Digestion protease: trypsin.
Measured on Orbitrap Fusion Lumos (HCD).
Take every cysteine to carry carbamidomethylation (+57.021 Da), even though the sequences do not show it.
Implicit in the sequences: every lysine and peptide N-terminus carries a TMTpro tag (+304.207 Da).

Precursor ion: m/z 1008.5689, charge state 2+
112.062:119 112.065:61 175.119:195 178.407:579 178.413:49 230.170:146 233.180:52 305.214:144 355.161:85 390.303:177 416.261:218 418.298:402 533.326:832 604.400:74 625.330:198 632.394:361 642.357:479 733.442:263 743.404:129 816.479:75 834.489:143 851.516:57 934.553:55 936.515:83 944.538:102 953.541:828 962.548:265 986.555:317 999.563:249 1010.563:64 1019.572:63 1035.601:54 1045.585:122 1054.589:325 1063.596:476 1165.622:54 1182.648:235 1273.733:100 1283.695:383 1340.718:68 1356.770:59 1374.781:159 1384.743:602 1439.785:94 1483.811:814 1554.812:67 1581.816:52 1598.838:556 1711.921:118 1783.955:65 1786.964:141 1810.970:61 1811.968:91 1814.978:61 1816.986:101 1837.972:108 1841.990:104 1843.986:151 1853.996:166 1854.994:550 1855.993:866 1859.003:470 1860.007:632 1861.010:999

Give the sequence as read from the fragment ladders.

The precursor at m/z 1008.5689, charge 2+, has a neutral mass of 2015.123 Da.

y ladder, read from the C-terminal end, beginning with water plus a proton (19.018):
y1 175.119: +156.101 = R
y3 416.261: +241.142 = tentatively L/I + Q, order unknown
y5 642.357: +226.096 = tentatively E + P, order unknown
y6 743.404: +101.047 = T
y8 953.541: +210.137 = tentatively L/I + P, order unknown
y9 1054.589: +101.048 = T
y10 1182.648: +128.059 = Q
y11 1283.695: +101.047 = T
y12 1384.743: +101.048 = T
y13 1483.811: +99.068 = V
y14 1598.838: +115.027 = D
Remainder from the last y ion to MH+: 417.29 = L/I with the terminal +304.21

b ions, from the N-terminus, starting at a proton (1.007):
b1 418.298: +417.291 = L/I with the terminal +304.21
b2 533.326: +115.028 = D
b3 632.394: +99.068 = V
b4 733.442: +101.048 = T
b5 834.489: +101.047 = T
b6 962.548: +128.059 = Q
b7 1063.596: +101.048 = T
b9 1273.733: +210.137 = tentatively L/I + P, order unknown
b10 1374.781: +101.048 = T

Putting the steps together: LDVTTQT<gap 210.137>T<gap 226.096><gap 241.142>R. This is not a full sequence. L stands for leucine or isoleucine, which have the same mass.

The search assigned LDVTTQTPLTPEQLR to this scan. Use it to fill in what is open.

PL accounts for the 210.137 gap (calc. 210.137).
PE accounts for the 226.096 gap (calc. 226.095).
QL accounts for the 241.142 gap (calc. 241.143).
The whole peptide comes to 2015.122 Da, against 2015.123 measured.

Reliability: 0.99
Assignments:
175.12: y1
305.21: cleaved tag
355.16: int PEQ
390.30: a1
416.26: y3
418.30: b1
533.33: b2
604.40: a3
625.33: y5-NH3
632.39: b3
642.36: y5
733.44: b4
743.40: y6
816.48: b5-H2O
834.49: b5
934.55: a6
936.52: y8-NH3
944.54: b6-H2O
953.54: y8
962.55: b6
999.56: prec-H2O++
1035.60: a7
1045.59: b7-H2O
1054.59: y9
1063.60: b7
1165.62: y10-NH3
1182.65: y10
1273.73: b9
1283.70: y11
1356.77: b10-H2O
1374.78: b10
1384.74: y12
1483.81: y13
1581.82: y14-NH3
1598.84: y14
1711.92: b13-NH3